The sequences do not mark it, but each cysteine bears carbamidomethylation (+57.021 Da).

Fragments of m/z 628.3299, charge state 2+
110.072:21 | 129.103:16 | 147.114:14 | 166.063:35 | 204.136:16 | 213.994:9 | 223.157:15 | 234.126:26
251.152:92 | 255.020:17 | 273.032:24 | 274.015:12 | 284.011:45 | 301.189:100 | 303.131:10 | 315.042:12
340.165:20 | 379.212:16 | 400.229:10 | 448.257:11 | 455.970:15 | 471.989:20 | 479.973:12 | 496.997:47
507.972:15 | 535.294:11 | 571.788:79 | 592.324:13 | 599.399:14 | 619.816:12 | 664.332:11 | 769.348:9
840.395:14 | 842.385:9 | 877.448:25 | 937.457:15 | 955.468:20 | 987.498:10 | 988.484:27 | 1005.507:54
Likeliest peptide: IHQNVESFPGK (99%)
PTMs: none; Monoisotopic mass: 1254.6357 Da; Cleavages seen: 9 of 10; Measured neutral mass: 1254.645 Da; Order taken from the database: N4-V5
Peak assignments:
110.072:21 "imm. H" | 129.103:16 "y1-H2O" | 147.114:14 "y1" | 166.063:35 "unassigned" | 204.136:16 "y2" | 213.994:9 "unassigned" | 223.157:15 "a2" | 234.126:26 "unassigned"
251.152:92 "b2" | 255.020:17 "unassigned" | 273.032:24 "unassigned" | 274.015:12 "unassigned" | 284.011:45 "unassigned" | 301.189:100 "y3" | 303.131:10 "unassigned" | 315.042:12 "unassigned"
340.165:20 "unassigned" | 379.212:16 "b3" | 400.229:10 "unassigned" | 448.257:11 "y4" | 455.970:15 "unassigned" | 471.989:20 "unassigned" | 479.973:12 "unassigned" | 496.997:47 "unassigned"
507.972:15 "unassigned" | 535.294:11 "y5" | 571.788:79 "y10^2+" | 592.324:13 "b5" | 599.399:14 "unassigned" | 619.816:12 "p-NH3^2+" | 664.332:11 "y6" | 769.348:9 "unassigned"
840.395:14 "unassigned" | 842.385:9 "unassigned" | 877.448:25 "y8" | 937.457:15 "b8-H2O" | 955.468:20 "b8" | 987.498:10 "y9-H2O" | 988.484:27 "y9-NH3" | 1005.507:54 "y9"

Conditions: Organism(s): Homo sapiens. The peptide ions were fragmented by HCD.